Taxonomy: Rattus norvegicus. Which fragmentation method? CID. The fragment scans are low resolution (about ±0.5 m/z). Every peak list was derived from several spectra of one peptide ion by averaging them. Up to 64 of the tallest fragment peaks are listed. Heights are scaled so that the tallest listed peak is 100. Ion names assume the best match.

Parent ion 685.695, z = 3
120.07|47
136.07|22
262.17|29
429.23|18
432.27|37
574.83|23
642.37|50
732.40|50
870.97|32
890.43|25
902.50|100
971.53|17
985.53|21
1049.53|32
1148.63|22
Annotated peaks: immonium F = 120.07, y2 = 262.17, b4 = 429.23, y4 = 432.27, y11 2+ = 574.83, y7 = 732.40, b8-NH3 = 890.43, y9 = 902.50, y10 = 1049.53, y11 = 1148.63
Sequences that fit: {"NLNSFFAIVM(ox)GLSNVAVSR": 0.90}
Order not shown by the fragments: N1-S4, F5-I8, G11-L12, S13-V15, A16-V17, S18-R19